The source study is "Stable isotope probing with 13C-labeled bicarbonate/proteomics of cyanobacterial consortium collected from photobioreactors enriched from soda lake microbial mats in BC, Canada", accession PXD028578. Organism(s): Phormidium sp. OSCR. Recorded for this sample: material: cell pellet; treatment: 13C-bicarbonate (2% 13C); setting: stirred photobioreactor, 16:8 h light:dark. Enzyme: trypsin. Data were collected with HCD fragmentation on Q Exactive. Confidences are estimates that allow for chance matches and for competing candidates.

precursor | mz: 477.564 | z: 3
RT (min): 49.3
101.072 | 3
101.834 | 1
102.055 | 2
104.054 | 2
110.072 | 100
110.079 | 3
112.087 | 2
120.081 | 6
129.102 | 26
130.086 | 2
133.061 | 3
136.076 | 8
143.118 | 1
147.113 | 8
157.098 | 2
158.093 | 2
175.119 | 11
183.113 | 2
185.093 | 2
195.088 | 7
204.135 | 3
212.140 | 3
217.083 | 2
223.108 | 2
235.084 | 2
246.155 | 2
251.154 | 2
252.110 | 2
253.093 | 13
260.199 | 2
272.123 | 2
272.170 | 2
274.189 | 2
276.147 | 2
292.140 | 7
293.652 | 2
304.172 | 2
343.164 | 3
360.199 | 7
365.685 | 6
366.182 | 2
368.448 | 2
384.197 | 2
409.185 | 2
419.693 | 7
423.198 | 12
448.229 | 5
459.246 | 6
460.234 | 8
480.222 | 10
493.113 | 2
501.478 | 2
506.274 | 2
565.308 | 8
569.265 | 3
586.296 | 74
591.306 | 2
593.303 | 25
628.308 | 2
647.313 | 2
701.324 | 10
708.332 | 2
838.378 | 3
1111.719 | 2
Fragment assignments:
175.119,y1 +R
246.155,y2 +A
360.199,y3 +N
586.296,y5 +PE
293.652,y5^2+
701.324,y6 +D
838.378,y7 +H
419.693,y7^2+
569.265,y10^2+ +DAL
647.313,y12^2+ +GV
195.088,b2 +HG
409.185,b4 +VD
480.222,b5 +A
593.303,b6 +L
365.685,b7^2+ +H
423.198,b8^2+ +D
158.093,y1-NH3
276.147,b3-H2O
565.308,a6
129.102,internal-GV-CO
157.098,internal-GV
253.093,internal-HD
272.123,internal-GVD
102.055,imm E
110.072,imm H
112.087,imm R-NH3
Candidates:
1. HGVDALHDPENAR - 0.99
Molecular formula: C59H91N21O21 | Matched intensity: 75% | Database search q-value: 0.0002 | Neutral mass: 1429.670 Da | Residues whose order the peaks leave open: P9-E10